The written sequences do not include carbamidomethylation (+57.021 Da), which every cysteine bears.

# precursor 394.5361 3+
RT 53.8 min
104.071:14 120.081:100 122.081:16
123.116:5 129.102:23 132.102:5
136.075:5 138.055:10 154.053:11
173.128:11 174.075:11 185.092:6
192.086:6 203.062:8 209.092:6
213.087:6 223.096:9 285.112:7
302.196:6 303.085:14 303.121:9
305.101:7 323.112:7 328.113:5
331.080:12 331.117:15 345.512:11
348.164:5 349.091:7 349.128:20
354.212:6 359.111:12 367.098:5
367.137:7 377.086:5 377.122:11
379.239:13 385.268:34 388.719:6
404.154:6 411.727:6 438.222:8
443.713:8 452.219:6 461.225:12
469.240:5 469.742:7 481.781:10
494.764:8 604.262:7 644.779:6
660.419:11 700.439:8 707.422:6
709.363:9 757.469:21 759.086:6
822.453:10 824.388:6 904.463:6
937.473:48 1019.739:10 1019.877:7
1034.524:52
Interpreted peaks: y1 +L = 132.10; y6 = 707.42; y6^2+ = 354.21; y7 +D = 822.45; y7^2+ = 411.73; y8 +D = 937.47; y8^2+ = 469.24; y9 +P = 1034.52; y9^3+ = 345.51; b8^2+ = 452.22; int PDD = 328.11; Imm-F = 120.08
Top candidate: FPDDGRKSFL
ID confidence: 99%
Mods: none; Theoretical neutral mass: 1180.5877 Da; Precursor error: -1.0 ppm; Intensity explained: 34%; Bond coverage: 6 of 9; Source protein: Coiled-coil domain-containing protein 15 (CCDC15, Q0P6D6); Residues whose order the peaks leave open: G5-S8

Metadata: The biological material was derived from Homo sapiens. Experimental condition: strain: Jurkat; material: cells; health: T-cell acute lymphoblastic leukemia; treatment: lysis with Triton X-100; dose: 0.113% (w/v); detergent concentration: high relative to critical micelle concentration; extract: HLA class I immunoprecipitation (W6/32); fraction: pooled odd fractions. Protease digestion: not performed. Measured on Orbitrap Fusion Lumos.